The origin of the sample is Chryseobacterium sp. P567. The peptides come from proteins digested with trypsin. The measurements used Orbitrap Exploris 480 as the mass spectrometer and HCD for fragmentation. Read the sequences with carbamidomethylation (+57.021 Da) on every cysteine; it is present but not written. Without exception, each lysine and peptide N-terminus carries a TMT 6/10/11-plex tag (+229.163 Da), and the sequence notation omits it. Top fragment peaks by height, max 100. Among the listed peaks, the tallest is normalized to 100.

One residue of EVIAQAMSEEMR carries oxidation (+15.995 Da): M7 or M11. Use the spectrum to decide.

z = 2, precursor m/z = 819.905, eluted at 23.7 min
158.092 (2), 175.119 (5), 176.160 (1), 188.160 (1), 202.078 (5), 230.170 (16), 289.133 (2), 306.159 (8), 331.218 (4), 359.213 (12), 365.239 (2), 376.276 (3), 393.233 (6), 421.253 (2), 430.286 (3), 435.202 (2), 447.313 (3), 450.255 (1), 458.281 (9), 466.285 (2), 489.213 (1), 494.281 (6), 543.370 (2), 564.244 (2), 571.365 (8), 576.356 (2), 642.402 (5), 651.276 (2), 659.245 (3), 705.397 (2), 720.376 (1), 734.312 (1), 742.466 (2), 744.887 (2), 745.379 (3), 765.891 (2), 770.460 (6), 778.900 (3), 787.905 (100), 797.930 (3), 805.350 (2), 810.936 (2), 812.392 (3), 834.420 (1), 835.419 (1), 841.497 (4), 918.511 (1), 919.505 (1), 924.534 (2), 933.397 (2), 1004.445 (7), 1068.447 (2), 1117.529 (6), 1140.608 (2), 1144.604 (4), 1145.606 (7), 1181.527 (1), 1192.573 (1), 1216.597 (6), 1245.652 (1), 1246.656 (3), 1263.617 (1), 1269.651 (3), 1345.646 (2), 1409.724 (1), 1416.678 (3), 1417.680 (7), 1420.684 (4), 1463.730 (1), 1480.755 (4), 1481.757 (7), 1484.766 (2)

It is M7, and not M11, that fits y2 at 306.159, y3 at 435.202 and y5 at 651.276. Localized to M7: EVIAQAM[Oxidation]SEEMR.

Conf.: secure, 99%
Annotated peaks: [(175.119, "y1"), (306.159, "y2"), (435.202, "y3"), (564.244, "y4"), (651.276, "y5"), (1068.447, "y9"), (1181.527, "y10"), (359.213, "b1"), (458.281, "b2"), (571.365, "b3"), (642.402, "b4"), (770.460, "b5"), (841.497, "b6"), (158.092, "y1-NH3"), (289.133, "y2-NH3"), (734.312, "y6-CH4SO"), (805.350, "y7-CH4SO"), (1004.445, "y9-CH4SO"), (1117.529, "y10-CH4SO"), (1216.597, "y11-CH4SO"), (924.534, "b7-CH4SO"), (1140.608, "b9-CH4SO"), (1269.651, "b10-CH4SO"), (331.218, "a1"), (430.286, "a2"), (543.370, "a3"), (742.466, "a5"), (787.905, "parent-CH4SO^2+"), (230.170, "cleaved tag")]